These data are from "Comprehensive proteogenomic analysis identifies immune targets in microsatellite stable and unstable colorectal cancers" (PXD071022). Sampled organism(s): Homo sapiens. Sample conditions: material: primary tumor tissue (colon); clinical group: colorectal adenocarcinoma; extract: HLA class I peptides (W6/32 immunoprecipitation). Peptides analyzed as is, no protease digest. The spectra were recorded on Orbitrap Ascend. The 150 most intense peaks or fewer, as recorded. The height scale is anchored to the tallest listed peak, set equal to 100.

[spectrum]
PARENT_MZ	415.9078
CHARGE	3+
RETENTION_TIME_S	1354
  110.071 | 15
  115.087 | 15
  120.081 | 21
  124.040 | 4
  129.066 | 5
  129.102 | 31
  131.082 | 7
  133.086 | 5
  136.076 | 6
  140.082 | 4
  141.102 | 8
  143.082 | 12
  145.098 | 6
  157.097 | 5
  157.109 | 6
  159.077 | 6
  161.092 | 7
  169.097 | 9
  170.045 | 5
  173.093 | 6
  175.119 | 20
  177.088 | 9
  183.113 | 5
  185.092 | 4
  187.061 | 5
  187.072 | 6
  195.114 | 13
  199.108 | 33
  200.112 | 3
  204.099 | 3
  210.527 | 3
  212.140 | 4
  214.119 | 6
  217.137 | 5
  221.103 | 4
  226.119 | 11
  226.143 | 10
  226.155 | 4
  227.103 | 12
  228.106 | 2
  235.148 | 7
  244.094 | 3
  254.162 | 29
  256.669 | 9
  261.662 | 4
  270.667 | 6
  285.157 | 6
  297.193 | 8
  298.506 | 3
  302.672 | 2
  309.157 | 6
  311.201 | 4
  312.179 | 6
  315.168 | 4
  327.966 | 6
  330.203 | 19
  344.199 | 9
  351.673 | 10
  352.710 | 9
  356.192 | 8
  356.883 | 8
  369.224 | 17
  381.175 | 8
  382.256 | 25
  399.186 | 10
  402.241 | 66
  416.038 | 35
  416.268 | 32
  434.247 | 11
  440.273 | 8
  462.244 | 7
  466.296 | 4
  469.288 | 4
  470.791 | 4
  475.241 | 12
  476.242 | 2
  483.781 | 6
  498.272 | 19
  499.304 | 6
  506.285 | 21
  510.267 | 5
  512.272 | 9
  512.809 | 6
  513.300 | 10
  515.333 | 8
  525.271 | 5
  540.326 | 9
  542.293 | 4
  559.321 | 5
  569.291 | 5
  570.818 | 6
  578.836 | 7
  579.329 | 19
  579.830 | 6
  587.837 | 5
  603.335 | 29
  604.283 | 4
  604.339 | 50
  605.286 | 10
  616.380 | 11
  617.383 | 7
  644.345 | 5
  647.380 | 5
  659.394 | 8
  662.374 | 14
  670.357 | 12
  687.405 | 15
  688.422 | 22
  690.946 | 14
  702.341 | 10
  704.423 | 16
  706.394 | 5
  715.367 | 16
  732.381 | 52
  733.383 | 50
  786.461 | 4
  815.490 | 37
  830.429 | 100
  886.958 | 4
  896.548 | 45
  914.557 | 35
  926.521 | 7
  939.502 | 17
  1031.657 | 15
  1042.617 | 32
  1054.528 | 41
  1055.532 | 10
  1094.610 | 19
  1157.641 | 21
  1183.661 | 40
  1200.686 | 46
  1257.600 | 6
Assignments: y2 = 204.099; y5 = 559.321; y6 = 706.394; b2 = 254.162; b3 = 382.256; b4 = 469.288; b4²⁺ = 235.148; b5 = 540.326; b5²⁺ = 270.667; b6²⁺ = 344.199; b7 = 815.490; b8 = 914.557; b9 = 1042.617; b10²⁺ = 578.836; y2-NH3 = 187.072; y5-NH3 = 542.293; b4-H2O²⁺ = 226.143; b5-H2O²⁺ = 261.662; b8-H2O = 896.548; b9-H2O²⁺ = 512.809; b9-NH3²⁺ = 513.300; imm(F) = 120.081
Leading candidate: RPKSAFKVQNA (firm, 99%)
Elemental formula: C55H92N18O15
Theoretical neutral mass: 1244.6990 Da
Share of listed intensity explained: 18%
Cleavages seen: 9 of 10
Protein match: Melanoma-associated antigen D1 (MAGED1, Q9Y5V3)
Protein's organism: Homo sapiens
Neutral mass: 1244.702 Da